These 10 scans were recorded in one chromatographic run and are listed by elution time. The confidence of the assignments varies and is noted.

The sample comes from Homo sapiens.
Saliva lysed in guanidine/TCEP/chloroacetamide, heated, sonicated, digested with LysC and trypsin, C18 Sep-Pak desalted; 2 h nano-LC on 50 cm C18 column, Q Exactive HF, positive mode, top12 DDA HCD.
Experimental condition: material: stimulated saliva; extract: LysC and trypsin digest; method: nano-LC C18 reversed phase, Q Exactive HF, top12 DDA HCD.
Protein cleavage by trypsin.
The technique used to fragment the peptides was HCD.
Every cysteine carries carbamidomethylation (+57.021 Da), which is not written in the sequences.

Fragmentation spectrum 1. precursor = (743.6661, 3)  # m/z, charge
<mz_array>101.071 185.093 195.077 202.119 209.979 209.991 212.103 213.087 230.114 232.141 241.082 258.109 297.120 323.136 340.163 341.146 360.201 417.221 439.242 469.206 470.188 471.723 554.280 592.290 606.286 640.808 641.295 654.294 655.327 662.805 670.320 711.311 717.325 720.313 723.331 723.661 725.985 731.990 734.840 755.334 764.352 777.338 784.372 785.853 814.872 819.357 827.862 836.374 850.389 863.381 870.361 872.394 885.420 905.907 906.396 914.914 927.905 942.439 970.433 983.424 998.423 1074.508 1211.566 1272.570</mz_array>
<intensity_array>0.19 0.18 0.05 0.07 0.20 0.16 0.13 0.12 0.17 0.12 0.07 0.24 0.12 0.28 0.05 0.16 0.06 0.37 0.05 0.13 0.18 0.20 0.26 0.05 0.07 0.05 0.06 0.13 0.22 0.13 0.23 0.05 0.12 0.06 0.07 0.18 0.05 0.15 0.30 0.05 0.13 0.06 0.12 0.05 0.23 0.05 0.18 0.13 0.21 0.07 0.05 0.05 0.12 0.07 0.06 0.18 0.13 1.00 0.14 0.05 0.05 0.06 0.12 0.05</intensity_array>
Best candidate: QTQEATNDQNR(cit)GTETHGQGR, probability 45%; or QTQEATNDQ(deam)NRGTETHGQGR, probability 30%; or QTQEATNDQN(deam)RGTETHGQGR, probability 25%
The peaks do not settle the modification site.
Protein's organism: Homo sapiens | Neutral mass: 2227.976 Da
Peak labels (top candidate): a1+ at 101.07; a2+ at 202.12; b2-H2O+ at 212.10; b2-NH3+ at 213.09; b2+ at 230.11; y2+ at 232.14; internal QE at 258.11; b3-H2O+ at 340.16; b3-NH3+ at 341.15; y3+ at 360.20; y4+ at 417.22; b4-H2O+ at 469.21; b4-NH3+ at 470.19; y9++ at 471.72; y5+ at 554.28; b6-H2O+ at 641.30; y6+ at 655.33; y12-NH3++ at 662.81; y13-NH3++ at 720.31; b7-H2O+ at 755.33; y14-NH3++ at 777.34; y7+ at 784.37; y14++ at 785.85; y15-NH3++ at 827.86; y15++ at 836.37; y16-NH3++ at 863.38; b8-H2O+ at 870.36; y8+ at 885.42; y17-NH3++ at 927.91; y9+ at 942.44; b9-H2O+ at 998.42

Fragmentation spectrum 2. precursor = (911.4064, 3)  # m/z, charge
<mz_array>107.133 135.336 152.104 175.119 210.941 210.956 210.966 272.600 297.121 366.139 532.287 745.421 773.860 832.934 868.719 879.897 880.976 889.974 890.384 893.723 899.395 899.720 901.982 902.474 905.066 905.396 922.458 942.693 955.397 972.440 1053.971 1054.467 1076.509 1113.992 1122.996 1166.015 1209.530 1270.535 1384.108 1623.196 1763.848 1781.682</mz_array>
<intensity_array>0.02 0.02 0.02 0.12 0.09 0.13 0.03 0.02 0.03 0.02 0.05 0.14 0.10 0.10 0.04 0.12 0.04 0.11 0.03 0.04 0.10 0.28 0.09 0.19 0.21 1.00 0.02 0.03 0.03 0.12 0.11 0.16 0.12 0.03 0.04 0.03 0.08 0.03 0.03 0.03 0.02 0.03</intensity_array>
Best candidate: QGQSSHYGQPDRQGQNSHYGQTDR picked at isotope +1, probability 90%
Elemental formula: C110H163N41O42 | Explained intensity: 54% | Bond coverage: 7 of 23 | Protein's organism: Homo sapiens | Neutral mass: 2731.197 Da (M+1 peak)
Peak labels: y1+ at 175.12; b3-NH3+ at 297.12; y13++ at 773.86; y15++ at 879.90; p-H2O+++ at 905.07; p-NH3+++ at 905.40; b9-H2O+ at 955.40; y17++ at 972.44; y18++ at 1053.97; y18++ isotope at 1054.47; y19-NH3++ at 1113.99; y20++ at 1166.02; y21++ at 1209.53; b23-NH3++ at 1270.54

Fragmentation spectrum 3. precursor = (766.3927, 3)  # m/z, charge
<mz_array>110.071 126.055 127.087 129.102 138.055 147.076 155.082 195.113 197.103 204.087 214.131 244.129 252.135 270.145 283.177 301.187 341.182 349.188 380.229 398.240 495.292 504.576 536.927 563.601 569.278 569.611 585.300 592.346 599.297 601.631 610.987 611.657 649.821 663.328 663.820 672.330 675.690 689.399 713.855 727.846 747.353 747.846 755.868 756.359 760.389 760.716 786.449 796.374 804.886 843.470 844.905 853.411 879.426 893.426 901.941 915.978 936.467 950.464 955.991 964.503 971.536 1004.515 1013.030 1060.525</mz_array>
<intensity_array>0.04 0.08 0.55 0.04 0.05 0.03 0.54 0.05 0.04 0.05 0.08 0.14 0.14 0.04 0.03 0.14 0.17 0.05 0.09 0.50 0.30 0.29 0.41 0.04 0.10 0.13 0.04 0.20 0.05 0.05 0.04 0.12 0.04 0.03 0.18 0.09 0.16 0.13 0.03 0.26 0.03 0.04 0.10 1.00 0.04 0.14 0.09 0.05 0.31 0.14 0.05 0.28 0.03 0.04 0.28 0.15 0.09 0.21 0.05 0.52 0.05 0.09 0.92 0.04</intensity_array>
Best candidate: GRPQGPPQQGGHQ(deam)QGPPPPPPGK, probability 95%
Elemental formula: C100H153N33O30 | Mass error: +4.4 ppm | Explained intensity: 60% | Bond coverage: 11 of 22 | Protein's organism: Homo sapiens | Neutral mass: 2296.156 Da
Peak labels: imm(H) at 110.07; internal GP-CO at 127.09; y1-H2O+ at 129.10; internal GP at 155.08; internal PP at 195.11; b2-NH3+ at 197.10; b2+ at 214.13; internal GPP at 252.14; y3-H2O+ at 283.18; y3+ at 301.19; internal GPPP at 349.19; y4-H2O+ at 380.23; y4+ at 398.24; y5+ at 495.29; y6+ at 592.35; b12++ at 599.30; b13++ at 663.82; y7+ at 689.40; b14++ at 727.85; b15-H2O++ at 747.35; b15-NH3++ at 747.85; b15++ at 756.36; p-H2O+++ at 760.39; p-NH3+++ at 760.72; y8+ at 786.45; b16-NH3++ at 796.37; b16++ at 804.89; y9+ at 843.47; b17-NH3++ at 844.91; b17++ at 853.41; b18-NH3++ at 893.43; b18++ at 901.94; b19++ at 950.46; y10+ at 971.54; b11+ at 1060.53

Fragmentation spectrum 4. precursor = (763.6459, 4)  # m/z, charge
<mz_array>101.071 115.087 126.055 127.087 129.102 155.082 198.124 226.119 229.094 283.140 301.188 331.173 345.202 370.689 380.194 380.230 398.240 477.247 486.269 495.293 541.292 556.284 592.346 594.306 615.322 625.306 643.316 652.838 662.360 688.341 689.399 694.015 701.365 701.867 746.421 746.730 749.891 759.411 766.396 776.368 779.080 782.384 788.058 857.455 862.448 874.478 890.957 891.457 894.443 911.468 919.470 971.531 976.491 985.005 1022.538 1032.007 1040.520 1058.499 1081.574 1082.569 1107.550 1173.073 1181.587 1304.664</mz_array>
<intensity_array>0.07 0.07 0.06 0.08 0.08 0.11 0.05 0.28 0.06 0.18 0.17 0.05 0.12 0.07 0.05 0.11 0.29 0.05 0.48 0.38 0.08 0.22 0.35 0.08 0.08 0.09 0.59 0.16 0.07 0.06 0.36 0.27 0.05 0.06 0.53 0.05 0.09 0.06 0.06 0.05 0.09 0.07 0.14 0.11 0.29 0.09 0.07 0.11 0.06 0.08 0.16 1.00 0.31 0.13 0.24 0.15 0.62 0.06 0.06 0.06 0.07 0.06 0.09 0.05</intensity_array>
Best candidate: SRSPQSPPGKPQGPPPQGGNQPQGPPPPPGK picked at isotope +1, probability 90%
Elemental formula: C133H208N42O41 | Explained intensity: 89% | Bond coverage: 21 of 30 | Protein's organism: Homo sapiens | Neutral mass: 3050.554 Da (M+1 peak)
Peak labels: imm(Q) at 101.07; internal PG-CO at 127.09; y1-H2O+ at 129.10; internal PG at 155.08; internal PQ-CO at 198.12; internal PQ at 226.12; internal GGN at 229.09; internal PQG at 283.14; y3+ at 301.19; b3+ at 331.17; y7++ at 345.20; b7++ at 370.69; internal PQGP at 380.19; y4-H2O+ at 380.23; y4+ at 398.24; internal PQGPP at 477.25; y10++ at 486.27; y5+ at 495.29; b5+ at 556.28; y6+ at 592.35; b18+++ at 594.31; b12-H2O++ at 615.32; b6-H2O+ at 625.31; b6+ at 643.32; b13++ at 652.84; y7+ at 689.40; b21+++ at 694.02; b14++ at 701.37; b14++ isotope at 701.87; y8+ at 746.42; b15++ at 749.89; b24+++ at 788.06; y9-NH3+ at 857.46; b17++ at 862.45; y9+ at 874.48; b18++ at 890.96; b18++ isotope at 891.46; b9+ at 894.44; b19++ at 919.47; y10+ at 971.53; b20++ at 976.49; b10+ at 1022.54; b21-NH3++ at 1032.01; b21++ at 1040.52; y11-NH3+ at 1082.57; b24-NH3++ at 1173.07; b24++ at 1181.59; b13+ at 1304.66

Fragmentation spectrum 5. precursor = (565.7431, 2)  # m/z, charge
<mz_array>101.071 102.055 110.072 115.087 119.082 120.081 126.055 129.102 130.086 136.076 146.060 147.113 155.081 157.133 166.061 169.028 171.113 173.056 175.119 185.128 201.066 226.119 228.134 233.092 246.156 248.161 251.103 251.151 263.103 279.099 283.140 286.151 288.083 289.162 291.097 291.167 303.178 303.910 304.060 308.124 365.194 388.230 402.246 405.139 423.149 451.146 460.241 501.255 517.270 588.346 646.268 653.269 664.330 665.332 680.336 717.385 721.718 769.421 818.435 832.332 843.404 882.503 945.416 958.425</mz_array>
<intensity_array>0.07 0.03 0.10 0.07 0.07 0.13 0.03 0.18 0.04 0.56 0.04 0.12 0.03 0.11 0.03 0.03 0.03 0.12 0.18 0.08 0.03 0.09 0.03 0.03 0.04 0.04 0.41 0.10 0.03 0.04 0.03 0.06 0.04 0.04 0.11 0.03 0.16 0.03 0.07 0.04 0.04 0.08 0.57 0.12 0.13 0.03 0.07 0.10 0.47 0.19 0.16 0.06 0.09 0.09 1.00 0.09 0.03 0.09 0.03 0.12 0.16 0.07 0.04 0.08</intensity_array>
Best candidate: DGN(deam)YYDVGAR, probability 99%
Elemental formula: C48H67N13O19 | Mass error: +3.6 ppm | Explained intensity: 55% | Bond coverage: 8 of 9 | Protein's organism: Homo sapiens | Neutral mass: 1129.472 Da
Peak labels: imm(Y) at 136.08; b2+ at 173.06; y1+ at 175.12; internal VGA at 228.13; y2+ at 246.16; internal N(deam)Y-CO at 251.10; internal N(deam)Y at 279.10; y3-NH3+ at 286.15; b3+ at 288.08; y3+ at 303.18; y4+ at 402.25; a4+ at 423.15; b4+ at 451.15; y5+ at 517.27; y6+ at 680.34; y7+ at 843.40; y8+ at 958.43

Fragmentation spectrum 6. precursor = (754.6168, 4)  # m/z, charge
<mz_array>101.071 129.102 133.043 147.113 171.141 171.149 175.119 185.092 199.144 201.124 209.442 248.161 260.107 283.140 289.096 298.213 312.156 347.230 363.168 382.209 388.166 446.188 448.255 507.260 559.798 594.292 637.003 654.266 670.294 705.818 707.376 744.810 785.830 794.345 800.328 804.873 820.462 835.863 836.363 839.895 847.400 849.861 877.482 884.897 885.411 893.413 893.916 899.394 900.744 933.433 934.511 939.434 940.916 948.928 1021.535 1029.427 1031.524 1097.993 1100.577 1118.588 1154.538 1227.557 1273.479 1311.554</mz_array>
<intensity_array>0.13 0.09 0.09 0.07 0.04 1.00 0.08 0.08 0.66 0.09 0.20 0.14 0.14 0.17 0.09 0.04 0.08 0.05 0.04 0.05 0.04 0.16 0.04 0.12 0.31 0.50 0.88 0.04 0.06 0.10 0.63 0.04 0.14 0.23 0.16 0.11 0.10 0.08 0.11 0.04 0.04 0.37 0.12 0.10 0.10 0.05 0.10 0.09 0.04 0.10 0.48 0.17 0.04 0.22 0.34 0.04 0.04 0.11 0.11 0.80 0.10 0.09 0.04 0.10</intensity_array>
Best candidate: VVVCQEHSCKPGQVCQPSGGILSCVTK picked at isotope +1, probability 90%
Elemental formula: C124H208N38O41S4 | Explained intensity: 66% | Bond coverage: 16 of 26 | Protein's organism: Homo sapiens | Neutral mass: 3014.438 Da (M+1 peak)
Peak labels: imm(Q) at 101.07; y1-H2O+ at 129.10; imm(C(cam)) at 133.04; y1+ at 147.11; a2+ at 171.15; internal PS at 185.09; b2+ at 199.14; internal LS at 201.12; y2+ at 248.16; internal VC at 260.11; internal PGQ at 283.14; internal CQ at 289.10; b3+ at 298.21; y3+ at 347.23; internal PGQV at 382.21; internal VCQ at 388.17; y4+ at 507.26; y11++ at 559.80; y5+ at 594.29; internal PGQVCQ at 670.29; y6+ at 707.38; y7+ at 820.46; y8+ at 877.48; b15++ at 884.90; y9+ at 934.51; b8+ at 939.43; b16++ at 948.93; y10+ at 1021.54; b20++ at 1097.99; y11-H2O+ at 1100.58; y11+ at 1118.59; b21++ at 1154.54; b10+ at 1227.56

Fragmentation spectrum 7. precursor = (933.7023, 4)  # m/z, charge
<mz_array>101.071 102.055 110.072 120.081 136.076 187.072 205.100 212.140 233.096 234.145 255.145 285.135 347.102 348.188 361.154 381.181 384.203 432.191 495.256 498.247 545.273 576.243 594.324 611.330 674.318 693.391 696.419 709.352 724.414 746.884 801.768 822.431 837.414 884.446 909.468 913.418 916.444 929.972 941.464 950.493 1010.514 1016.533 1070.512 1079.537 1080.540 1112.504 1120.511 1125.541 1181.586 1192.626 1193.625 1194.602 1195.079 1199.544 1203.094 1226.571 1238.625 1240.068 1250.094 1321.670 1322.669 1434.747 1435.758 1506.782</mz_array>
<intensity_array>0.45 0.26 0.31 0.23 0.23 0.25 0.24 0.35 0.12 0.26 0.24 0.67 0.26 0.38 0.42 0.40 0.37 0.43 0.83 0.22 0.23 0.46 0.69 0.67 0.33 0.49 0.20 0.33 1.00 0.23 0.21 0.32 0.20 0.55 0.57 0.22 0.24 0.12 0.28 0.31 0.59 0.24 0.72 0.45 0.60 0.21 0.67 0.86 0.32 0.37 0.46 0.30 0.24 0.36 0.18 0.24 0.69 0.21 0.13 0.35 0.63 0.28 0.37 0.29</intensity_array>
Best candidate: FHVNLLCGEEQGSDAALHFNPR(cit)LDTSEVVFNSK, probability 95%
Elemental formula: C163H247N45O54S | Mass error: +3.1 ppm | Explained intensity: 57% | Bond coverage: 21 of 32 | Protein's organism: Homo sapiens | Neutral mass: 3730.780 Da
Peak labels: imm(Q) at 101.07; imm(E) at 102.06; imm(H) at 110.07; imm(F) at 120.08; internal GE at 187.07; y2+ at 234.15; internal PR(cit) at 255.15; b2+ at 285.14; internal CGE at 347.10; y3+ at 348.19; b3+ at 384.20; y4+ at 495.26; b4+ at 498.25; y5+ at 594.32; b5+ at 611.33; y6+ at 693.39; a6+ at 696.42; b6+ at 724.41; y13++ at 746.88; y7+ at 822.43; b7+ at 884.45; y8+ at 909.47; b8+ at 941.46; y9+ at 1010.51; b9+ at 1070.51; b20++ at 1120.51; y10+ at 1125.54; b10+ at 1199.54; y22++ at 1203.09; y11+ at 1238.63

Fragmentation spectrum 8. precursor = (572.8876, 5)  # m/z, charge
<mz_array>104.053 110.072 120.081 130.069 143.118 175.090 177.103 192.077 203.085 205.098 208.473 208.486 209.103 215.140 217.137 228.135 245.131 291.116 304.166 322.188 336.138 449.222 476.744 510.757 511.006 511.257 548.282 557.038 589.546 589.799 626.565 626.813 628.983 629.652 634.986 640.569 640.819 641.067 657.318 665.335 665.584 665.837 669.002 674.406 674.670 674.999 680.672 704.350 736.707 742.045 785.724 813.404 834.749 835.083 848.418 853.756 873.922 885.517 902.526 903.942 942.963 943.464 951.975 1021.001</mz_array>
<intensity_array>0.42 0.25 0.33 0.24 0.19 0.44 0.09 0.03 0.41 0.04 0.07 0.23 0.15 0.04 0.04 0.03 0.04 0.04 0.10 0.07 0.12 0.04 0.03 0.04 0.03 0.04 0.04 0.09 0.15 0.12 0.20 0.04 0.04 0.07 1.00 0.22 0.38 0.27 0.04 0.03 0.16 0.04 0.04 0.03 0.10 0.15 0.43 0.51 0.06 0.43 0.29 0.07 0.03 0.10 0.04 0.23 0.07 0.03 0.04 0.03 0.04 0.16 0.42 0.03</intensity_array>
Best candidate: MAVGFMLAHPYGFTRVMSSYRWPR, probability 90%
Elemental formula: C132H194N36O30S3 | Mass error: +3.2 ppm | Explained intensity: 64% | Bond coverage: 9 of 23 | Neutral mass: 2859.402 Da
Peak labels: imm(M) at 104.05; imm(H) at 110.07; imm(F) at 120.08; a2+ at 175.09; internal GF-CO at 177.10; b2+ at 203.09; internal GF at 205.10; internal AH at 209.10; internal ML-CO at 217.14; internal AVG at 228.14; internal ML at 245.13; internal VGF at 304.17; internal LAH at 322.19; internal GFM at 336.14; internal GFML at 449.22; y13+++ at 548.28; y15+++ at 634.99; y16+++ at 680.67; y17+++ at 704.35; y18+++ at 742.05; y19+++ at 785.72; y13-NH3++ at 813.40; y20+++ at 834.75; y21+++ at 853.76; y15-H2O++ at 942.96; y15-NH3++ at 943.46; y15++ at 951.98

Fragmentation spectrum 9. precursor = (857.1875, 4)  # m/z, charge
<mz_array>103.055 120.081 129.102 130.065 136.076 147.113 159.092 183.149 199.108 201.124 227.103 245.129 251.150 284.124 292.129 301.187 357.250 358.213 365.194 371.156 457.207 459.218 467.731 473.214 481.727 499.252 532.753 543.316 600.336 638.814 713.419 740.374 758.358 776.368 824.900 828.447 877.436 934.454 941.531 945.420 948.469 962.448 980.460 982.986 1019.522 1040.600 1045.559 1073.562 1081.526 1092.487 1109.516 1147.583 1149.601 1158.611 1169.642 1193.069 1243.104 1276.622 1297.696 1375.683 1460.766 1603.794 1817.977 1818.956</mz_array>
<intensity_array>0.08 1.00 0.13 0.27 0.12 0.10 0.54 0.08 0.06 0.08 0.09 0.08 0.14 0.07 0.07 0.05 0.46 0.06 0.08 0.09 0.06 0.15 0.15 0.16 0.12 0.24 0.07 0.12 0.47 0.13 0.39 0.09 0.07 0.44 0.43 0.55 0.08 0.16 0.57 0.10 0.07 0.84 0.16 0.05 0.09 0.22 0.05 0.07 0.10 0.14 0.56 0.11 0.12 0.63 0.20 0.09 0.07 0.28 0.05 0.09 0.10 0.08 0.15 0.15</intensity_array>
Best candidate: LHNLNSNWFPAGSK(ac)PFIYQEVIDLGGEPIK, probability 85%
Elemental formula: C160H237N39O45 | Mass error: -7.2 ppm | Explained intensity: 64% | Bond coverage: 14 of 29 | Neutral mass: 3424.721 Da
Peak labels: imm(F) at 120.08; y1-H2O+ at 129.10; imm(Y) at 136.08; y1+ at 147.11; imm(W) at 159.09; internal EP-CO at 199.11; internal EP at 227.10; internal FP at 245.13; b2+ at 251.15; internal GEP at 284.12; internal YQ at 292.13; y3+ at 357.25; internal PFI at 358.21; b3+ at 365.19; b8-NH3++ at 481.73; y5+ at 543.32; y6+ at 600.34; b11-H2O++ at 638.81; y7+ at 713.42; b7-NH3+ at 776.37; y8+ at 828.45; y9+ at 941.53; b8-NH3+ at 962.45; y10+ at 1040.60; b9-NH3+ at 1109.52; y11+ at 1169.64; b11-H2O+ at 1276.62; y12+ at 1297.70; y13+ at 1460.77; y16+ at 1817.98

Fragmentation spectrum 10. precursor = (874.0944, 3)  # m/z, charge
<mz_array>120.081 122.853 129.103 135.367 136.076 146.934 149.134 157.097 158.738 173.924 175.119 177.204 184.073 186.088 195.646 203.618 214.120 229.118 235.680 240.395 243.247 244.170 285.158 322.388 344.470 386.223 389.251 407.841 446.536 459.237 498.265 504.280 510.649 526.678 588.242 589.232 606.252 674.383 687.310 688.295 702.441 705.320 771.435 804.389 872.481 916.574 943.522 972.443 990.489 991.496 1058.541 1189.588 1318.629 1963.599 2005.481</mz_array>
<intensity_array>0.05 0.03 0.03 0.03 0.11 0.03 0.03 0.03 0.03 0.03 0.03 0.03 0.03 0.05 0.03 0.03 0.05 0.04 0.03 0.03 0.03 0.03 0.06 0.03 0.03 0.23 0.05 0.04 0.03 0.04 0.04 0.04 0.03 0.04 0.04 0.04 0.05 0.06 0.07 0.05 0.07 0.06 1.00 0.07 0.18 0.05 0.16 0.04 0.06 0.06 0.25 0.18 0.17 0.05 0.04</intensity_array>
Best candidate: EFSNQVVGQ(deam)VNVEMDATPGIDLTR, probability 45%; or EFSNQVVGQVNVEMDATPGIDLTR picked at isotope +1, probability 40%; or EFSNQVVGQVN(deam)VEMDATPGIDLTR, probability 15%
Protein's organism: Homo sapiens | Neutral mass: 2619.261 Da
Peak labels (top candidate): imm(F) at 120.08; internal VG-CO at 129.10; internal VG at 157.10; y1+ at 175.12; internal VN at 214.12; internal Q(deam)V at 229.12; y7++ at 386.22; y3+ at 389.25; y4+ at 504.28; b5-H2O+ at 588.24; b5+ at 606.25; y6+ at 674.38; b6-H2O+ at 687.31; b6-NH3+ at 688.30; b6+ at 705.32; y7+ at 771.44; b7+ at 804.39; y8+ at 872.48; y9+ at 943.52; b9-H2O+ at 972.44; y10+ at 1058.54; y11+ at 1189.59; y12+ at 1318.63